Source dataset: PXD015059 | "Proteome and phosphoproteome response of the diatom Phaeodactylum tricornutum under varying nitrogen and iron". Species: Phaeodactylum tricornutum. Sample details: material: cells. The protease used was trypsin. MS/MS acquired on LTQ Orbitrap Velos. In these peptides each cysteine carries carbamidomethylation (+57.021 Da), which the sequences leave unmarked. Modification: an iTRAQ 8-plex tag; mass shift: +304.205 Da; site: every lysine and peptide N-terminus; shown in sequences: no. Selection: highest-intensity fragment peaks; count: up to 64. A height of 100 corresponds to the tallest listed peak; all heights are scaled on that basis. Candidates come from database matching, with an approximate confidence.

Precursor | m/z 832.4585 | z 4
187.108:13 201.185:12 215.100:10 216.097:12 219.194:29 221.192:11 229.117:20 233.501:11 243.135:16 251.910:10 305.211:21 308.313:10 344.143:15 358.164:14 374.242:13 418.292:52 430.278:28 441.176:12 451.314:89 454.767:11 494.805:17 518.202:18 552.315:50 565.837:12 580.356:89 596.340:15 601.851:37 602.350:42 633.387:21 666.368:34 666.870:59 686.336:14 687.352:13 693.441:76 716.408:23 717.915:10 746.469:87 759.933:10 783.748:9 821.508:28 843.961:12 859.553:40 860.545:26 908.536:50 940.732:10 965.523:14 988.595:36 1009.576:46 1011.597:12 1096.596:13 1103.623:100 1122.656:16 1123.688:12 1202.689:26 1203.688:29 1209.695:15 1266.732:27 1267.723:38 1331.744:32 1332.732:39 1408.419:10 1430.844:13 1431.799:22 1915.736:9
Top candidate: ITGGLLEDVEVSSVEDLGSLTSQLEK
ID confidence: high
Elemental formula: C130[13C]14H244N34[15N]2O52; Precursor mass error: +2.5 ppm; Explained intensity: 58%; Protein: Uncharacterized protein (PHATRDRAFT_35416, B7FYG2); Organism: Phaeodactylum tricornutum; Precursor neutral mass: 3325.805 Da; Residues the ladder does not order: T2-G4, V11-L17
Peak identities: 187.11: internal VS | 215.10: internal DV | 216.10: internal SQ | 229.12: internal VE | 243.14: internal LE | 305.21: whole tag | 344.14: internal EDV | 418.29: b1 | 451.31: y1 | 454.77: y5 2+ | 580.36: y2 | 596.34: y8-H2O 2+ | 633.39: b4 | 693.44: y3 | 746.47: b5 | 821.51: y4 | 859.55: b6 | 908.54: y5 | 988.60: b7 | 1009.58: y6 | 1103.62: b8 | 1122.66: y7 | 1202.69: b9 | 1203.69: b9 M+1 | 1209.70: y8 | 1266.73: y9 | 1331.74: b10